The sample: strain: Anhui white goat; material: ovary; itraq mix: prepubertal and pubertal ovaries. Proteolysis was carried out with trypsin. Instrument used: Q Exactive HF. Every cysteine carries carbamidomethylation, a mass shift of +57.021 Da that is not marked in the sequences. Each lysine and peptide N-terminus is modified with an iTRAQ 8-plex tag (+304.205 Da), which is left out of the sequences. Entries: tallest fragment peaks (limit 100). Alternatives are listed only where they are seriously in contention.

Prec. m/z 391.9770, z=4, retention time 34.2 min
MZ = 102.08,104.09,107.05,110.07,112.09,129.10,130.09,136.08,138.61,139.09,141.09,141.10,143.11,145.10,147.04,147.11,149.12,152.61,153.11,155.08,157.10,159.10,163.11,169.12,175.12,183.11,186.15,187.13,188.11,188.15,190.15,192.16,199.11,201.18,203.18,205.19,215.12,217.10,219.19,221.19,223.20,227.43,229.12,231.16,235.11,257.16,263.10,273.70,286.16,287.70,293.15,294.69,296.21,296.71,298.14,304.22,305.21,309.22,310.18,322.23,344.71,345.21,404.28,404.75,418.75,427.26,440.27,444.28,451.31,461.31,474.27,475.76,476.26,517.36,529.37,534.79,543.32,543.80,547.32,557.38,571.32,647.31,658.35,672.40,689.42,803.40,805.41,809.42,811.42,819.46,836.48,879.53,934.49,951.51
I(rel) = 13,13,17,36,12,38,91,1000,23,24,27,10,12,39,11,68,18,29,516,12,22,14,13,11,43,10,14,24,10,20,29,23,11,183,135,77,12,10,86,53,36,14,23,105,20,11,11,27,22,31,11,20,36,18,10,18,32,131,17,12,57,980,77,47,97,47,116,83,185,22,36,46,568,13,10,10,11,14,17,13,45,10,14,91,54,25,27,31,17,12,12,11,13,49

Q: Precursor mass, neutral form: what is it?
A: 1563.879 Da, where the mass equals 4 times (m/z − 1.00728).

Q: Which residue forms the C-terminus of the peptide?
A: Lysine, written K.

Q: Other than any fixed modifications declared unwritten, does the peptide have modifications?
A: The answer is no.

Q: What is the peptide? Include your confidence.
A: RLDFDYK, probability 99%

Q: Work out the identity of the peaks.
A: imm. R-NH3 (112.09) | imm. Y (136.08) | int(LD) (229.12) | b1²⁺ (231.16) | int(DF-CO) (235.11) | int(DF) (263.10) | b2²⁺ (287.70) | intact tag (305.21) | b3²⁺ (345.21) | b4²⁺ (418.75) | y1 (451.31) | b1 (461.31) | b5²⁺ (476.26) | b3-NH3 (672.40) | b3 (689.42) | b4-NH3 (819.46) | b4 (836.48) | b5-NH3 (934.49) | b5 (951.51)